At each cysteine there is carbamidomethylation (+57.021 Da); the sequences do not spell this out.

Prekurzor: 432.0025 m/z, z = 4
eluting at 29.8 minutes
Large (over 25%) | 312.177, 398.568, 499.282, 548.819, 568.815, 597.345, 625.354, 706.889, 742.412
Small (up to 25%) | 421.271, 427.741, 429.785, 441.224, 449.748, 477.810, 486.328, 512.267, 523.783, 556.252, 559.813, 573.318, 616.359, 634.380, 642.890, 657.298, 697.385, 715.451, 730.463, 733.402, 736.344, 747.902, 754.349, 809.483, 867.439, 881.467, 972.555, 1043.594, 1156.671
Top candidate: KLAYLIRLPTDEHR, probability 99%
PTMs: none | Molecular formula: C78H129N23O21 | Monoisotopic mass: 1723.9733 Da | Error: +4.4 ppm | Bonds covered: 11 of 13 | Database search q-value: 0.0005 | Stretches of unproven order: K1-L2, H13-R14
Peak identities:
y10++: 625.354
y11++: 706.889
y12++: 742.412
y9++: 568.815
y2: 312.177
y4: 556.252
y3: 441.224
p-NH3++++: 427.741
y10-H2O++: 616.359
b8++: 486.328
y8++: 512.267
y12-H2O++: 733.402
y6: 754.349
b7++: 429.785
b7-NH3++: 421.271
y9-H2O++: 559.813
b8-NH3++: 477.810
y5: 657.298
b11-NH3++: 634.380
b11++: 642.890
y7: 867.439
y6-H2O: 736.344

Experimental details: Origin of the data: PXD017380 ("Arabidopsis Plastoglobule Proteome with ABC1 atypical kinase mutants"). This sample is of Arabidopsis thaliana origin. Experimental condition: strain: Col-0; time: 2.5 weeks growth; medium: soil, 16 hour photoperiod. The proteins had been digested by trypsin. Tandem mass spectra were obtained on Q Exactive.